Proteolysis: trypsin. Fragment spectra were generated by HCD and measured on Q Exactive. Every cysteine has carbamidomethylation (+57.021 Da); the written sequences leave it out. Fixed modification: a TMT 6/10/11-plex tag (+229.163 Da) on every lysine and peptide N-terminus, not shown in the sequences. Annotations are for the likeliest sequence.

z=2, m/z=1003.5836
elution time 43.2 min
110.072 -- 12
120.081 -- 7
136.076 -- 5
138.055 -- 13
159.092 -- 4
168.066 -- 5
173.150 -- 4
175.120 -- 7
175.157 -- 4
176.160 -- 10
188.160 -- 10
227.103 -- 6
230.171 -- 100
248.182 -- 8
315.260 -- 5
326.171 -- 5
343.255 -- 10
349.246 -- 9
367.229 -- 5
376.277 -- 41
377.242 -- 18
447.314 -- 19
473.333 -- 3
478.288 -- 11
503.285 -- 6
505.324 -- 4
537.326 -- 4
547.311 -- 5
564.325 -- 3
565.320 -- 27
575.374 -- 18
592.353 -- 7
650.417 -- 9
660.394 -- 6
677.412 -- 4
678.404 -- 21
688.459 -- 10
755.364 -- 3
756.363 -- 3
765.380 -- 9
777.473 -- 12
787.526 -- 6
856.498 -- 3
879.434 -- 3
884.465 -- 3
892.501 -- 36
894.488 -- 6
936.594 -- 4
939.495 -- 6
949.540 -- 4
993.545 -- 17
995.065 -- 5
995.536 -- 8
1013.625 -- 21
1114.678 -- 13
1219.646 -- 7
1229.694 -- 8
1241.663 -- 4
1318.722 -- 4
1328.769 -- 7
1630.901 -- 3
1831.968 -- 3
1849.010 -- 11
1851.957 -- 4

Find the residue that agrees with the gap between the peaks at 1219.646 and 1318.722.
Between the peaks lies a gap of 99.076, matching valine (V), for which the residue mass is 99.068.

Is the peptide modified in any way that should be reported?
No modifications to list.

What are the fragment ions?
Imm-F at 120.081, internal-PE at 227.103, cleaved tag at 230.171, internal-PEV at 326.171, a1 at 349.246, y1 at 376.277, b1 at 377.242, y2 at 447.314, b2 at 478.288, a3 at 537.326, b3-H2O at 547.311, b3 at 565.320, y3 at 575.374, b4-H2O at 660.394, b4 at 678.404, y4 at 688.459, b5 at 777.473, y5 at 787.526, b6 at 892.501, b7 at 993.545, precursor-NH3++ at 995.065, y7 at 1013.625, y8 at 1114.678, b9 at 1219.646, y9 at 1229.694, b10 at 1318.722, y10 at 1328.769, b13 at 1630.901

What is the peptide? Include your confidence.
FTSIVDTPEVIQAK [near certain]